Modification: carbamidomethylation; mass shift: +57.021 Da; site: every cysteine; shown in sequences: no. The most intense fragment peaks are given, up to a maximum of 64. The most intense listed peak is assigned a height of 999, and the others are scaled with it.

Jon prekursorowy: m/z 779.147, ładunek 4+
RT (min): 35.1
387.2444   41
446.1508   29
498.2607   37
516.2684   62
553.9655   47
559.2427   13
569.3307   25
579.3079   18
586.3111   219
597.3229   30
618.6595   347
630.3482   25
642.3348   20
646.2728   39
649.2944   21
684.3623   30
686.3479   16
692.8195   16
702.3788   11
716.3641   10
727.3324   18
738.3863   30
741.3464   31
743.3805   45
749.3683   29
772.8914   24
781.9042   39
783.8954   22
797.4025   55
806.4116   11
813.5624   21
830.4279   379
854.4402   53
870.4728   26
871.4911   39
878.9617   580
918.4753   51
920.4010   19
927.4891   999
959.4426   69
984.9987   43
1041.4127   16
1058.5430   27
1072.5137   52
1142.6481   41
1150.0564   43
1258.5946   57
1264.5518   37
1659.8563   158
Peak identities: 813.5624 y7, 738.3863 y15^2, 781.9042 y16^2 +S, 1659.8563 y17 +P, 830.4279 y17^2, 553.9655 y17^3, 878.9617 y18^2 +P, 586.3111 y18^3, 927.4891 y19^2 +P, 618.6595 y19^3, 984.9987 y20^2 +D, 1150.0564 y24^2, 516.2684 b5, 702.3788 b7 +VS, 1058.5430 b11, 772.8914 y16-H2O^2, 918.4753 y19-H2O^2, 498.2607 b5-H2O, 597.3229 b6-H2O, 684.3623 b7-H2O
Candidate sequences:
* SSLVEVSIGGESDPPPSSSGSGGDDKQIALLK	fairly confident
Modified residues: none
Formula: C131H217N35O52
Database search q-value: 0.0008
Precursor neutral mass: 3112.559 Da
Peptide ends: one end was not made by the enzyme

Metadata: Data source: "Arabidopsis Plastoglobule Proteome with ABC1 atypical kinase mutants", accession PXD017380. Sampled organism(s): Arabidopsis thaliana. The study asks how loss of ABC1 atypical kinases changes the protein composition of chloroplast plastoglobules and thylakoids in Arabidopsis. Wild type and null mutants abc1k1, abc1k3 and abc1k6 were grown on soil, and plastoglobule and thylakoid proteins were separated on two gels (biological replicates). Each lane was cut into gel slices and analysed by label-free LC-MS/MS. Sample details: strain: Col-0; time: 2.5 weeks growth; medium: soil, 16 hour photoperiod. Proteolysis was carried out with trypsin. MS instrument: Q Exactive.